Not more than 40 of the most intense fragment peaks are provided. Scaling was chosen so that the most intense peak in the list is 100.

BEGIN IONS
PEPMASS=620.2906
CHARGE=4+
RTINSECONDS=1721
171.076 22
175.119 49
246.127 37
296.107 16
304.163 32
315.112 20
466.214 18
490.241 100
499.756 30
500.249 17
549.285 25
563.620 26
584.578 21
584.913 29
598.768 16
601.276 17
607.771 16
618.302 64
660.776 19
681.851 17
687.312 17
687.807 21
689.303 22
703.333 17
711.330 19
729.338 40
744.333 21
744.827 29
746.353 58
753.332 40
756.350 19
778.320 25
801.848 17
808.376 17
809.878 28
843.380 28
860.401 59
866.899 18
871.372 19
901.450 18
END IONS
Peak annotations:
175.119 y1
304.163 y2
315.112 internal-PGC[Carbamidomethyl]
490.241 y3
598.768 b10-H2O²⁺
601.276 y4-NH3
607.771 b10²⁺
618.302 y4
689.303 b11²⁺
729.338 y5-NH3
744.333 b12-H2O²⁺
744.827 b12-NH3²⁺
746.353 y5
753.332 b12²⁺
778.320 b6
809.878 b13²⁺
843.380 y6-NH3
860.401 y6
866.899 b14²⁺
Call: [Carbamidomethyl]-KPGC[Carbamidomethyl]YDNGKHYQINQQWER
Confidence: 65%
Also possible: something else (35%)
Measured neutral mass: 2477.133 Da

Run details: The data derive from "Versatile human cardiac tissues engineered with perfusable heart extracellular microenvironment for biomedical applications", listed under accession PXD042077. The sample under study is from Sus scrofa domesticus. Conditions of this sample: material: decellularized heart extracellular matrix hydrogel. The protease used was trypsin. Data were collected with HCD fragmentation on Q Exactive HF.